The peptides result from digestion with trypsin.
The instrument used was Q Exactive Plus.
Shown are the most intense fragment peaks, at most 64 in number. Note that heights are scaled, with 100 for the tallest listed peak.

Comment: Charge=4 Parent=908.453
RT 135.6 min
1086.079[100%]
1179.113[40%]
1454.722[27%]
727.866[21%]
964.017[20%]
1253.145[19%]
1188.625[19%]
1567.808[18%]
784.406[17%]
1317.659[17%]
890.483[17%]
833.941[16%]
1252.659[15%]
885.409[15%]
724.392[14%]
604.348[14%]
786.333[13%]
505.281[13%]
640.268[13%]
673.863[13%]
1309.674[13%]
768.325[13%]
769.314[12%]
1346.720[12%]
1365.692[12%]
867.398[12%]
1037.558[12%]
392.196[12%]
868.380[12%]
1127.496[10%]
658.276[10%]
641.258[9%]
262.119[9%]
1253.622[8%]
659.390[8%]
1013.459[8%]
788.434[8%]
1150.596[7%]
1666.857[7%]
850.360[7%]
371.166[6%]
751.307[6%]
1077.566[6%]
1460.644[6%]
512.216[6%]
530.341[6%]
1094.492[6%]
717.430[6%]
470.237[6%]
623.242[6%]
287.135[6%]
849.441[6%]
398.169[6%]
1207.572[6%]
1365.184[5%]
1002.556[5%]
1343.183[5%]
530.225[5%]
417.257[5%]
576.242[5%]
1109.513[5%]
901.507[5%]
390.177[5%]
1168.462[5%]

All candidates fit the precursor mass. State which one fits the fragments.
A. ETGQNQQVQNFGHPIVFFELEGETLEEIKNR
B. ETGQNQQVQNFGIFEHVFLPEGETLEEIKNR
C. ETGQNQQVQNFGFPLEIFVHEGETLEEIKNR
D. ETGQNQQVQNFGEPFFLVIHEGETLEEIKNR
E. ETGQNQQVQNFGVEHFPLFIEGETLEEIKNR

(D)
The number of matched b and y ions is 18 for A, 18 for B, 20 for C, 30 for D and 18 for E.

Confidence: firm, 99%
Labelled peaks: 417.257 y3, 530.341 y4, 659.390 y5, 788.434 y6, 901.507 y7, 1002.556 y8, 1188.625 y10, 1317.659 y11, 1454.722 y12, 727.866 y12^2, 1567.808 y13, 784.406 y13^2, 1666.857 y14, 833.941 y14^2, 890.483 y15^2, 964.017 y16^2, 1037.558 y17^2, 1086.079 y18^2, 724.392 y18^3, 1150.596 y19^2, 1179.113 y20^2, 1252.659 y21^2, 1309.674 y22^2, 530.225 b5, 658.276 b6, 786.333 b7, 885.409 b8, 1013.459 b9, 1127.496 b10, 1460.644 b13, 1077.566 y18-NH3^2, 1365.184 y23-NH3^2, 398.169 b4-H2O, 512.216 b5-H2O, 640.268 b6-H2O, 641.258 b6-NH3, 768.325 b7-H2O, 769.314 b7-NH3, 867.398 b8-H2O, 868.380 b8-NH3, 1109.513 b10-H2O, 262.119 int NF, 287.135 int TGQ, 371.166 int QNQ, 390.177 int QNF, 392.196 int PFF, 470.237 int NQQV, 505.281 int PFFL, 604.348 int PFFLV, 717.430 int PFFLVI, 1365.692 y23-NH3^2 13C